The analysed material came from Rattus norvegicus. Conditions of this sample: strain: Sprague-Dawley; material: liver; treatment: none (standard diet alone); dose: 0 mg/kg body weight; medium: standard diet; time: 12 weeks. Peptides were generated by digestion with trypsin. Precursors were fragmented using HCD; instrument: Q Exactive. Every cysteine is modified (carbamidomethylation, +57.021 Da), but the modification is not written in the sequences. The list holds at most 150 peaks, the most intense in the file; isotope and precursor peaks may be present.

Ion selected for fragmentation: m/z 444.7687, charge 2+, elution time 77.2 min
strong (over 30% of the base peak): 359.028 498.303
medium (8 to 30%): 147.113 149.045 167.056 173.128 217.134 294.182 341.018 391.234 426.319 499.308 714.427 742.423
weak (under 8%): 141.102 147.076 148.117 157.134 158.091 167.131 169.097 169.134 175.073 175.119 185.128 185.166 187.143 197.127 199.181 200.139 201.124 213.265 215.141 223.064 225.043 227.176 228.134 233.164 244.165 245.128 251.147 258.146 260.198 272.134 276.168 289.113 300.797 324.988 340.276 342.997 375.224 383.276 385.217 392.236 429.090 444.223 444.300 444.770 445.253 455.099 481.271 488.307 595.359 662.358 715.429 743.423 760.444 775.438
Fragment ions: 147.11 = y1, 148.12 = y1 iso1, 199.18 = a2, 227.18 = b2, 294.18 = y2, 383.28 = b3, 385.22 = internal IRD, 391.23 = y3, 392.24 = y3 iso1, 444.77 = prec(2+), 481.27 = b4-17, 498.30 = b4, 499.31 = b4 iso1, 595.36 = b5, 662.36 = y5, 714.43 = a6, 715.43 = a6 iso1, 742.42 = b6, 743.42 = b6 iso1, 775.44 = y6
First choice: IIRDPFK
Confidence in the match: 98%
Close rivals: none found
Mass error: -0.0 ppm
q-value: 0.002
Protein match: Arsenite methyltransferase (As3mt, Q8VHT6)
Location: 336-342
Neutral mass: 887.523 Da
Peptide ends: one end was not made by the enzyme
Residues the ladder does not order: none